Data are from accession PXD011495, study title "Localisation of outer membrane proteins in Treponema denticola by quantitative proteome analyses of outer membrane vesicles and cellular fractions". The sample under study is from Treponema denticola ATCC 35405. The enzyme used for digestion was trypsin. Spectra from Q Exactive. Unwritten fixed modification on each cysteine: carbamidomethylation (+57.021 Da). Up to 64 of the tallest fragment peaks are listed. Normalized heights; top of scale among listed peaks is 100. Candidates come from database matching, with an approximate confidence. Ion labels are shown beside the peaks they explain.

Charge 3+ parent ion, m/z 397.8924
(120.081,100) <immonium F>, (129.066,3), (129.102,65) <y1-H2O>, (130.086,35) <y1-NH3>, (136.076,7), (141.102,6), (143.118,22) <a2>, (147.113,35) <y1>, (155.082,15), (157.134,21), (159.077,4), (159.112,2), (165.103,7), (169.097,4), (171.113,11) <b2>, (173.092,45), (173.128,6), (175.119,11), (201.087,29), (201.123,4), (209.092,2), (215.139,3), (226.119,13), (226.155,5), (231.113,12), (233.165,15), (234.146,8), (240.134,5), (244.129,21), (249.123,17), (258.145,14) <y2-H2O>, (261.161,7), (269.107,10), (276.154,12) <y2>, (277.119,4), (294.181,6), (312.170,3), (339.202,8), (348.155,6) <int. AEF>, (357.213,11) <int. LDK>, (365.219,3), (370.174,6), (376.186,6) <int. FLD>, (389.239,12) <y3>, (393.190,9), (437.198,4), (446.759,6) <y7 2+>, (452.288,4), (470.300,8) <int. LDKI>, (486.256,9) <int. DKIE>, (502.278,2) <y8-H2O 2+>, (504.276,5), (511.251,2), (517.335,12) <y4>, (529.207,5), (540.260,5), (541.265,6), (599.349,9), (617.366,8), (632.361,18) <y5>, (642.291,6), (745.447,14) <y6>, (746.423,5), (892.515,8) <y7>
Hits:
* VAEFLDKIEK (confident, 99%)
Molecular formula: C55H90N12O17; Matched intensity: 51%; Source protein: Hydrolase, alpha/beta fold family (TDE_0343, Q73QV0); Protein's organism: Treponema denticola